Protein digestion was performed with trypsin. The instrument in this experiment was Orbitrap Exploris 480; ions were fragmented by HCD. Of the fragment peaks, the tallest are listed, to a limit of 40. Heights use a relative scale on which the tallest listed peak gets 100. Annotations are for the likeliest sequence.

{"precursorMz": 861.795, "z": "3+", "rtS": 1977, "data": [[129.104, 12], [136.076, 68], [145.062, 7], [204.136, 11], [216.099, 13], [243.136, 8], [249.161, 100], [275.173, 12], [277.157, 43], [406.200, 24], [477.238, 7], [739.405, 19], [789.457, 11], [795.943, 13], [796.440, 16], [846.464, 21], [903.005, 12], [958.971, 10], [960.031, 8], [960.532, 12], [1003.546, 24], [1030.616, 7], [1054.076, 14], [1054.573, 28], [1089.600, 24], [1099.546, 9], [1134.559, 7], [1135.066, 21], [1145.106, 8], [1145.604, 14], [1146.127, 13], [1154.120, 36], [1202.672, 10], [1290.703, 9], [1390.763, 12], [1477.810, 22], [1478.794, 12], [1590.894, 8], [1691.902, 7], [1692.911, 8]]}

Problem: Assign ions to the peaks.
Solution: {"204.136": "y2", "275.173": "y3", "789.457": "y8", "1030.616": "y10", "1202.672": "y12", "1390.763": "y14", "1477.810": "y15", "739.405": "y15²⁺", "1590.894": "y16", "795.943": "y16²⁺", "1691.902": "y17", "846.464": "y17²⁺", "903.005": "y18²⁺", "960.031": "y19²⁺", "1003.546": "y20²⁺", "1054.076": "y21²⁺", "1089.600": "y22²⁺", "1154.120": "y23²⁺", "277.157": "b2", "406.200": "b3", "477.238": "b4", "129.104": "y1-H2O", "1145.106": "y23-H2O²⁺", "1145.604": "y23-NH3²⁺", "249.161": "a2", "145.062": "int(SG)", "243.136": "int(LE)", "136.076": "imm Y", "796.440": "y16²⁺+i", "960.532": "y19²⁺+i", "1054.573": "y21²⁺+i", "1692.911": "y17+i"}

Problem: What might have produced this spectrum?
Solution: YLEATSNLTLSTSGDLKNLSSLAGK
Probability: 0.99